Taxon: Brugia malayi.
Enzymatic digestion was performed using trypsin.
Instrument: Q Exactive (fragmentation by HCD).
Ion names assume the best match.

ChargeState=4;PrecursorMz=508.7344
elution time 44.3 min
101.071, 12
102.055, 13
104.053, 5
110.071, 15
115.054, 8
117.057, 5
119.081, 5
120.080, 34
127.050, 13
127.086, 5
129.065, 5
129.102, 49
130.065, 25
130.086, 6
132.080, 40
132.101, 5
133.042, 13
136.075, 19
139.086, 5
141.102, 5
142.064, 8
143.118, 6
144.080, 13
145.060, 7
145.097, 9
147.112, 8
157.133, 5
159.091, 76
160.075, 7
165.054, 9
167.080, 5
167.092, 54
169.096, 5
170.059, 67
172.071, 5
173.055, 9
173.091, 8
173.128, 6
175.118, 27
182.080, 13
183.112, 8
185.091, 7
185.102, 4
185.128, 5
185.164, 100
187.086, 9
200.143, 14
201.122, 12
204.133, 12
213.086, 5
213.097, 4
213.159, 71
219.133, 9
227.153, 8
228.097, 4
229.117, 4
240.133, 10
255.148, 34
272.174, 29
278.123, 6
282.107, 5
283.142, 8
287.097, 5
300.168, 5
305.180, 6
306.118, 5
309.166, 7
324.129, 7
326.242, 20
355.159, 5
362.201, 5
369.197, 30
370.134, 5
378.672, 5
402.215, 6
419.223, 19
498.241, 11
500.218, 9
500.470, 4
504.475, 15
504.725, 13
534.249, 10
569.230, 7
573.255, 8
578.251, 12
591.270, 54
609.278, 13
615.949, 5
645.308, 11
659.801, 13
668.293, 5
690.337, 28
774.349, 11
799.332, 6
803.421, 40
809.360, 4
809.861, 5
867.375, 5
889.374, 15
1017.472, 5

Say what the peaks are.
175.12 y1, 369.20 y2, 185.10 y2^2+, 498.24 y3, 645.31 y4, 774.35 y5, 889.37 y6, 1017.47 y7, 609.28 y9^2+, 659.80 y10^2+, 809.36 y13^2+, 578.25 y14^3+, 615.95 y15^3+, 300.17 b2, 378.67 y5-H2O^2+, 569.23 b5-NH3, 272.17 a2, 504.48 parent-NH3^4+, 287.10 int(DGN), 101.07 Q immonium, 102.06 E immonium, 110.07 H immonium, 120.08 F immonium, 159.09 W immonium, 504.73 parent-NH3^4+ M+1, 809.86 y13^2+ M+1

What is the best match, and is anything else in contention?
WLDGNQTAEKDEFEH(cam)R, probability 90%